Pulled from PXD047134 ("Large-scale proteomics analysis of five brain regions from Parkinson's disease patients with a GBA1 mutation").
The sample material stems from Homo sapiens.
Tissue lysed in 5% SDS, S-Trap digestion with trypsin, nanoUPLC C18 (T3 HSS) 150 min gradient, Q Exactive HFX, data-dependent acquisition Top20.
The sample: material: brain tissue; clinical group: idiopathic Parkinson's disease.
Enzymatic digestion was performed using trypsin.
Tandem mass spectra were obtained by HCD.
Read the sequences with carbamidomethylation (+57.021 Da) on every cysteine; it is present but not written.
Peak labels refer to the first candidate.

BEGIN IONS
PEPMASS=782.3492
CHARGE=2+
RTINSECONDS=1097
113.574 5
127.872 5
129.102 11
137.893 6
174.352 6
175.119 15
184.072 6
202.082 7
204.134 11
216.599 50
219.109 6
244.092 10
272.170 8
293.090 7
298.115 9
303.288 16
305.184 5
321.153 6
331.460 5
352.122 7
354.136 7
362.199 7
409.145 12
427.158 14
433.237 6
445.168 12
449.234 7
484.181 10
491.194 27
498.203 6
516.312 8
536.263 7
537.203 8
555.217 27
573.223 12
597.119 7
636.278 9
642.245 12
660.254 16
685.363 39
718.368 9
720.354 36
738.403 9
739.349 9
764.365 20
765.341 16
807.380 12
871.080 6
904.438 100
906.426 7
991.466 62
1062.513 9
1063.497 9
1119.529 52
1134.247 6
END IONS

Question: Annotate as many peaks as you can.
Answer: {"904.438": "y10", "991.466": "y11", "1119.529": "y13", "720.354": "y8", "555.217": "b8-H2O", "660.254": "b9", "427.158": "b6-H2O", "573.223": "b8", "642.245": "b9-H2O", "807.380": "y9", "445.168": "b6", "129.102": "y1-H2O", "204.134": "y2", "244.092": "internal GGE", "484.181": "b7-H2O", "298.115": "b5-H2O", "1062.513": "y12", "536.263": "y6", "202.082": "b3", "362.199": "y4", "449.234": "y5", "184.072": "b3-H2O"}

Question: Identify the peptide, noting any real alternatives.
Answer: GGSGGEGASPSPSSSSAGK
Match probability: 0.99

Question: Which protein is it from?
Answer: Microtubule cross-linking factor 3 (MTCL3, Q5TF21), residues 207 to 225.

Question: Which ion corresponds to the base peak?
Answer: m/z 904.438 corresponds to y10, i.e. the last 10 residues (PSPSSSSAGK), charge 1+.

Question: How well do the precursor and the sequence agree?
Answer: Since the calculated m/z is 782.3477, the error works out to +1.9 ppm.

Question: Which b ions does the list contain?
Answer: b3, b6, b8 and b9.